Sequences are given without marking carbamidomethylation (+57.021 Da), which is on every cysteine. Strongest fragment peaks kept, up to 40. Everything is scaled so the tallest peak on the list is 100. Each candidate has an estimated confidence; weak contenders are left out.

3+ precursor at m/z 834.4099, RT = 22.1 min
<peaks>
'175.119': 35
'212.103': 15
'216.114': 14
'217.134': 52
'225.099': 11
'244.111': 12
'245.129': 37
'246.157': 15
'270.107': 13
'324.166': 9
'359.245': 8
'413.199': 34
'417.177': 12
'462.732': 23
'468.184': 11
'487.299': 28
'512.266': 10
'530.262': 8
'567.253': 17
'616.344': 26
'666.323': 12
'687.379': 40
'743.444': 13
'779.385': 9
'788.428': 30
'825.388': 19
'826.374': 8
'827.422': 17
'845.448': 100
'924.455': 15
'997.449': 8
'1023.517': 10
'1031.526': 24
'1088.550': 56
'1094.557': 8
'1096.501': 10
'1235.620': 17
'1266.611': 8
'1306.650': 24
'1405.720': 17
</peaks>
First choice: GDPFINESHVVAFGWGTAEQLAR
How sure: confident
Modified residues: none | Elemental formula: C113H165N31O34 | Calculated mass: 2500.2135 Da | Explained intensity: 72% | Backbone bonds with an ion: 17 of 22 | Precursor neutral mass: 2500.208 Da | Order taken from the database: G1-P3, N6-H9
Ions assigned:
<peaks>
'175.119': 35 "y1"
'212.103': 15 "none"
'216.114': 14 "none"
'217.134': 52 "int PF-CO"
'225.099': 11 "int SH"
'244.111': 12 "none"
'245.129': 37 "int PF"
'246.157': 15 "y2"
'270.107': 13 "b3"
'324.166': 9 "int SHV"
'359.245': 8 "y3"
'413.199': 34 "none"
'417.177': 12 "b4"
'462.732': 23 "none"
'468.184': 11 "int NESH"
'487.299': 28 "y4"
'512.266': 10 "none"
'530.262': 8 "b5"
'567.253': 17 "none"
'616.344': 26 "y5"
'666.323': 12 "none"
'687.379': 40 "y6"
'743.444': 13 "none"
'779.385': 9 "none"
'788.428': 30 "y7"
'825.388': 19 "none"
'826.374': 8 "none"
'827.422': 17 "none"
'845.448': 100 "y8"
'924.455': 15 "none"
'997.449': 8 "b9"
'1023.517': 10 "none"
'1031.526': 24 "y9"
'1088.550': 56 "y10"
'1094.557': 8 "none"
'1096.501': 10 "b10"
'1235.620': 17 "y11"
'1266.611': 8 "b12"
'1306.650': 24 "y12"
'1405.720': 17 "y13"
</peaks>

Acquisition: Digestion protease: trypsin. Run on Q Exactive, fragmented with HCD.